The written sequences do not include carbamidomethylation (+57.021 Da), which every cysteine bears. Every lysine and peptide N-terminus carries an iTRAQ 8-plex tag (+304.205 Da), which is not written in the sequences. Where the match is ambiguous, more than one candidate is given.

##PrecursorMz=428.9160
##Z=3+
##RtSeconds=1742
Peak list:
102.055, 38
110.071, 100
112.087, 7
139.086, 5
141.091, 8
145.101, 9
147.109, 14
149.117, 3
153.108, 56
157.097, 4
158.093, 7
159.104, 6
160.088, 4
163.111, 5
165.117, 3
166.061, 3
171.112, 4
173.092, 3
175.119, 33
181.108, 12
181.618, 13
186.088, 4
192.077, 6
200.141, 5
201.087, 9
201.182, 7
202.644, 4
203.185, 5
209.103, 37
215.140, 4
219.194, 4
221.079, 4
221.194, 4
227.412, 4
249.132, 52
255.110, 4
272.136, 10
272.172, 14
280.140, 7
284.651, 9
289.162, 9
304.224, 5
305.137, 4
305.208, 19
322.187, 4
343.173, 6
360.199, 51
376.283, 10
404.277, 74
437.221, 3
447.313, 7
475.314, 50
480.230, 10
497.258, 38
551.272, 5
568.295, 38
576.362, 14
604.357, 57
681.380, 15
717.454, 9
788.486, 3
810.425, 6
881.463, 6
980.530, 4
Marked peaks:
175.119	y1 +R
289.162	y2 +N
360.199	y3 +A
497.258	y4 +H
249.132	y4²⁺
568.295	y5 +A
284.651	y5²⁺
681.380	y6 +L
810.425	y7 +E
881.463	y8 +A
404.277	b1 +V
475.314	b2 +A
604.357	b3 +E
717.454	b4 +L
788.486	b5 +A
158.093	y1-NH3
272.136	y2-NH3
343.173	y3-NH3
480.230	y4-NH3
551.272	y5-NH3
376.283	a1
576.362	a3
173.092	int(AE-CO)
181.108	int(AH-CO)
186.088	int(AN)
201.087	int(AE)
209.103	int(AH)
280.140	int(AHA)
322.187	int(LAH)
102.055	E immonium
110.071	H immonium
112.087	R-NH3 immonium
Sequence: VAELAHANR
Chance of being right: 99%
PTMs: only the fixed ones
Elemental formula: C48[13C]7H93N18[15N]O16
Monoisotopic mass: 1283.7253 Da
Intensity explained: 75%
Bond coverage: 8 of 8
Measured neutral mass: 1283.726 Da

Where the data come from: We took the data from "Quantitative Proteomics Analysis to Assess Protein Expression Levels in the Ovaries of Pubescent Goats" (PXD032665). Sample species: Capra hircus. Sample details: strain: Anhui white goat; material: ovary; itraq mix: prepubertal and pubertal ovaries. Protease used: trypsin. Instrument | Q Exactive HF.